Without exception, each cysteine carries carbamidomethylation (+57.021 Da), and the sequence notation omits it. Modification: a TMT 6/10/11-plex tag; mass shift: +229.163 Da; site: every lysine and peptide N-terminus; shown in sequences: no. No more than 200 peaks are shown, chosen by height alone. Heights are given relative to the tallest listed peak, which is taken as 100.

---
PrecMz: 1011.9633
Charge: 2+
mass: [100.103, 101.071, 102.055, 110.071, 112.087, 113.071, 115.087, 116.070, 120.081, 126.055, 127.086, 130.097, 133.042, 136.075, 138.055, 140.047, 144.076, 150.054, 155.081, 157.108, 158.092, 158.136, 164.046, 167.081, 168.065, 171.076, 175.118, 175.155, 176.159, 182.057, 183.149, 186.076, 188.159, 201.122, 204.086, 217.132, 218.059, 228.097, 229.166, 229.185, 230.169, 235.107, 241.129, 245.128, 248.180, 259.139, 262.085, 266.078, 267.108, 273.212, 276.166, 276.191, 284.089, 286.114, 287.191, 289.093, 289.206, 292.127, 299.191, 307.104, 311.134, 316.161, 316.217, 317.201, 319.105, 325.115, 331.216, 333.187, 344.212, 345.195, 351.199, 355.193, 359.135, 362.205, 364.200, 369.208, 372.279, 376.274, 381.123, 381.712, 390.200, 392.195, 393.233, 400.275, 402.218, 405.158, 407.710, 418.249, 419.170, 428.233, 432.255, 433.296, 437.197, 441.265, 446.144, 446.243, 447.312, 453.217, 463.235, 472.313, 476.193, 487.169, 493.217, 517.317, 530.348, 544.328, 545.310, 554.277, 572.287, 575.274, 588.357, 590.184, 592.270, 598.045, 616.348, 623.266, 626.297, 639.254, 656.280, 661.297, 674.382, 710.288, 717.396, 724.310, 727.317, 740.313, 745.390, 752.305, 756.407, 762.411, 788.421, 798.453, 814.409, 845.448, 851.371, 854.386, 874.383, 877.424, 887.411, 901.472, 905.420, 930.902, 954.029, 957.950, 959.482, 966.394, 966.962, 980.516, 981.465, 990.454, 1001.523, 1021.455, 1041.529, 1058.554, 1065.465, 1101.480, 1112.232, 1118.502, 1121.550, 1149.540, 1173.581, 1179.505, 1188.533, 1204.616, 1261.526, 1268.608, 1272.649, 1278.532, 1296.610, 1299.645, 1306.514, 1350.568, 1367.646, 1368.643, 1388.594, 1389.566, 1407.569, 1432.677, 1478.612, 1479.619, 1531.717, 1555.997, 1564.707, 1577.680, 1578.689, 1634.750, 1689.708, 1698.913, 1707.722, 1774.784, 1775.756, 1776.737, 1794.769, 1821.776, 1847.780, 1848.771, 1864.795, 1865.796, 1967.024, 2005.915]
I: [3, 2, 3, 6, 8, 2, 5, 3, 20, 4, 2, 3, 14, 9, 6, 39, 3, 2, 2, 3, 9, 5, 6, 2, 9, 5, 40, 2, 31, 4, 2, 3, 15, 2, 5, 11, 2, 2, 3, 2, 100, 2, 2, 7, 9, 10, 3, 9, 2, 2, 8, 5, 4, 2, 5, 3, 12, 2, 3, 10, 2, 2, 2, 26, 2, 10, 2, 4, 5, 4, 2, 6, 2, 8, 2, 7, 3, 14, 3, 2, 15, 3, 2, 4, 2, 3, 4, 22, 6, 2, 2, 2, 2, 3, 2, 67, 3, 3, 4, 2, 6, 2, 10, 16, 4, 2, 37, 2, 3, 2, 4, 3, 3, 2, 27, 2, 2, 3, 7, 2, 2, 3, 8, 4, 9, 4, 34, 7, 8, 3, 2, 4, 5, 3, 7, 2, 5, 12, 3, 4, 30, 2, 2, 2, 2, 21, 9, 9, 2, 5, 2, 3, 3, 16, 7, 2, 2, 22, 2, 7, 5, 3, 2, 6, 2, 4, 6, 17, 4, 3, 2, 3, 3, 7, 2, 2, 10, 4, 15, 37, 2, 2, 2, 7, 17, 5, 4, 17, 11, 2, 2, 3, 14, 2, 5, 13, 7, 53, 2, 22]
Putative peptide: SEVAECPFFAYGCTR (confidence 99%)
Molecular formula: C86[13C]4H132N21[15N]O27S2; Calculated mass: 2021.9178 Da; Precursor error: -2.9 ppm; Matched intensity: 46%; Bonds covered: 13 of 14; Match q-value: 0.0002; Protein: Uncharacterized protein (NEMVEDRAFT_v1g210724, A7SDT8); Protein positions: 42-56; Protein's organism: Nematostella vectensis; Order not fixed by the main ion series: G12-C13
Assignments:
102.06: imm(E)
112.09: imm(R-NH3)
120.08: imm(F)
133.04: imm(C(cam))
136.08: imm(Y)
157.11: y1-H2O+
158.09: y1-NH3+
175.12: y1+
230.17: intact tag
259.14: y2-NH3+
276.17: y2+
289.21: a1+
292.13: internal-AYG
317.20: b1+
319.11: internal-GCT
381.12: internal-YGC
392.20: internal-PFF
405.16: internal-CPF
418.25: a2+
419.17: y3-NH3+
428.23: b2-H2O+
446.24: b2+
463.24: internal-PFFA
476.19: y4-NH3+
493.22: y4+
517.32: a3+
545.31: b3+
588.36: a4+
616.35: b4+
626.30: internal-PFFAY
639.25: y5-NH3+
656.28: y5+
710.29: y6-NH3+
717.40: a5+
727.32: y6+
745.39: b5+
874.38: y7+
877.42: a6+
887.41: b6-H2O+
905.42: b6+
1021.46: y8+
1101.48: y9-NH3+
1118.50: y9+
1121.55: a8+
1149.54: b8+
1268.61: a9+
1278.53: y10+
1296.61: b9+
1367.65: b10+
1389.57: y11-H2O+
1407.57: y11+
1478.61: y12+
1577.68: y13+
1689.71: y14-NH3+

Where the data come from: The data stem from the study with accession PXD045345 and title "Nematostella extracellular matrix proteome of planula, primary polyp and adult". Species sampled: Nematostella vectensis. Enzymatic digestion was performed using trypsin. The spectra were recorded on Q Exactive.